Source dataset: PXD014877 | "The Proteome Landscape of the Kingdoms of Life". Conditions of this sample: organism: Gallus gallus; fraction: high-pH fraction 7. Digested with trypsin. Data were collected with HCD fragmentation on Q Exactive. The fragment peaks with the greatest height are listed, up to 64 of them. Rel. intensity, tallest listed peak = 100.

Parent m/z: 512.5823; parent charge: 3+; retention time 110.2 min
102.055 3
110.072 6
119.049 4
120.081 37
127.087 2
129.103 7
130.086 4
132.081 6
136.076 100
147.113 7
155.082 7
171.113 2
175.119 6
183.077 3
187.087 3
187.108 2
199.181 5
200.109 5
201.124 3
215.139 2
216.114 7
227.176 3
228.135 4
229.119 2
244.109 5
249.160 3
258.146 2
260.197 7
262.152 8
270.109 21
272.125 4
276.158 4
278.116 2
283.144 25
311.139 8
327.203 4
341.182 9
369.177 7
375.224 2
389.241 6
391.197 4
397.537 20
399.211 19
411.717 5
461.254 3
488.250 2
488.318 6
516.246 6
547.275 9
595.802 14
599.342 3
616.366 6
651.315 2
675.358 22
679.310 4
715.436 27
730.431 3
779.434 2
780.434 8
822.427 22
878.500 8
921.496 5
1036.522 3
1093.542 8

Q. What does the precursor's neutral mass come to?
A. By the relation M = (m/z − 1.00728) × 3, M is 1534.725 Da.

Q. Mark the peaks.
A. 136.076 [immonium Y], 120.081 [immonium F], 822.427 [y6], 675.358 [y5], 270.109 [int(PGD)], 397.537 [y10^3], 399.211 [y3], 595.802 [y10^2], 547.275 [y9^2], 1093.542 [y9], 262.152 [y2], 155.082 [a2], 369.177 [int(PGDV)], 110.072 [immonium H], 175.119 [y1], 516.246 [int(PGDVF)], 921.496 [y7], 200.109 [y3^2], 411.717 [y6^2], 272.125 [int(GDV)], 679.310 [int(PGDVFY)], 1036.522 [y8], 461.254 [y7^2], 183.077 [b2]

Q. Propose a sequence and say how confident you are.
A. {"[Gln->pyro-Glu]-QAYPGDVFYLHSR": "99%"}
Apparently also in the isolation window: FYVQVLEK/2 at m/z 513.29, with 147.113 [y1], 276.158 [y2], 311.139 [b2], 389.241 [y3], 616.366 [y5], 715.436 [y6], 878.500 [y7]